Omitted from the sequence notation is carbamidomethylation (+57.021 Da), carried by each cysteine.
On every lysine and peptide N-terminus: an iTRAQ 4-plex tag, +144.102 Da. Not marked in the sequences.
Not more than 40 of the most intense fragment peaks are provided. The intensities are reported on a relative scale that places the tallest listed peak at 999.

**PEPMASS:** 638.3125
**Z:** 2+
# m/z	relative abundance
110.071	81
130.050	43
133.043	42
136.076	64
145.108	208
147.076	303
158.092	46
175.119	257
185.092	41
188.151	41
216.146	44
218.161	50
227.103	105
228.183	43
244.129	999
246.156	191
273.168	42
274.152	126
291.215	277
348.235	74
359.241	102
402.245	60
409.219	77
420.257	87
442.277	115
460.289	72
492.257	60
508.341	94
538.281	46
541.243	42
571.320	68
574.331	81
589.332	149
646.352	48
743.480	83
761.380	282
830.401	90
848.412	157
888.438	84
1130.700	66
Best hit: TLTEGDSPSPQ - near certain
Elemental formula: C50[13C]3H86N13[15N]O22
Calculated mass: 1274.6112 Da
Error: -0.6 ppm
Matched intensity: 61%
Bonds covered: 9 of 10
Taxon: Mus musculus
Observed mass: 1274.610 Da
Order taken from the database: P8-S9
Peak identities: 130.05 (y1-NH3), 145.11 (whole tag), 147.08 (y1), 185.09 (int SP), 218.16 (a1), 227.10 (y2-NH3), 244.13 (y2), 246.16 (b1), 359.24 (b2), 442.28 (b3-H2O), 460.29 (b3), 571.32 (b4-H2O), 589.33 (b4), 646.35 (b5), 761.38 (b6), 830.40 (b7-H2O), 848.41 (b7)

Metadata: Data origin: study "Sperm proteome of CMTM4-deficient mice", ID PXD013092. Biological source: Mus musculus. Sample details: material: sperm; itraq mix: Cmtm4 knockout and wild type. Protein digestion was performed with trypsin. The instrument used was Q Exactive.